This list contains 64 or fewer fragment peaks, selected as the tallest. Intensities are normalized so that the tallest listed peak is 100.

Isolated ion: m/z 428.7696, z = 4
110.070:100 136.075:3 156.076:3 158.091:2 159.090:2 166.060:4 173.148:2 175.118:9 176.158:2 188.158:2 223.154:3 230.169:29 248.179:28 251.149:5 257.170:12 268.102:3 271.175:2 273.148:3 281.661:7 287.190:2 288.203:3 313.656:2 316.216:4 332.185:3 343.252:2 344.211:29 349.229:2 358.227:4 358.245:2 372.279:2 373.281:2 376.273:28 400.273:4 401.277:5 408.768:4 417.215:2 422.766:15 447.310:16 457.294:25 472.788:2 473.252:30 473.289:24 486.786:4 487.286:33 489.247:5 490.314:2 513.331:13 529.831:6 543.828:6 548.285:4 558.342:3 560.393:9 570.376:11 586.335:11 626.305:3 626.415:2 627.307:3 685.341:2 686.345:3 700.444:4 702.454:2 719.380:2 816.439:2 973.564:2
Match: (+229.16)-AK(+229.16)GEEIIHK(+229.16) (50%) or (+229.16)-AK(+229.16)GEEILHK(+229.16) (50%)
These differ only by I and L, which have the same mass.
Measured neutral mass: 1711.049 Da
Peak labels for the first candidate:
110.070: H immonium
230.169: cleaved tag
257.170: y_2++
358.245: b_3++
376.273: y_1+
422.766: b_4++
487.286: b_5++
513.331: y_2+
543.828: b_6++
626.415: y_3+
973.564: b_5+

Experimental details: Proteolysis: trypsin. Fragmentation: HCD.